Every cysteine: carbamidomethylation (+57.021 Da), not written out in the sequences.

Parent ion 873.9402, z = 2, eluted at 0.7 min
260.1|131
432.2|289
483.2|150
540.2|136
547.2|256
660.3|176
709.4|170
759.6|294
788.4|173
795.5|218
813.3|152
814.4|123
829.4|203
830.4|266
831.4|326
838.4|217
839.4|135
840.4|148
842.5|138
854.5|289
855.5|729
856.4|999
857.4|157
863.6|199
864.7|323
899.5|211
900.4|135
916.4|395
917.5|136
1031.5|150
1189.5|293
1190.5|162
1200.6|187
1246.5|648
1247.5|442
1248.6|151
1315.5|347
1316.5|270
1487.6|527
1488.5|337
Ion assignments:
y2+: 260.1
y4+: 432.2
y5+: 547.2
y6+: 660.3
y7+: 788.4
y8+: 916.4
y9+: 1031.5
y11+: 1189.5
y12+: 1246.5
y15++: 759.6
y17++: 838.4
b10+: 831.4
b13+: 1200.6
b14+: 1315.5
b16+: 1487.6
y8-NH3+: 899.5
y17-H2O++: 829.4
b6-H2O+: 483.2
b7-H2O+: 540.2
b10-H2O+: 813.3
prec-H2O++: 864.7
y8-NH3+ 13C: 900.4
y8+ 13C: 917.5
y11+ 13C: 1190.5
y12+ 13C: 1247.5
b14+ 13C: 1316.5
b16+ 13C: 1488.5
Best match: ASATGLGGTDQKIDGDLK
Estimated confidence: almost certain, 99%
Not ruled out: n/a
Chemical formula: C72H123N21O29 | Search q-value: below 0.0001 | Neutral mass: 1745.866 Da | Stretches of unproven order: S2-A3, T4-L6, G8-T9, G15-D16, L17-K18

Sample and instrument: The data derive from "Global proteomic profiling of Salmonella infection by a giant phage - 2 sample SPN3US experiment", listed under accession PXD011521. The proteins had been digested by trypsin. Measurements were performed with LTQ Orbitrap Velos as the instrument. Low-resolution MS/MS; allow 0.5 m/z on fragment masses.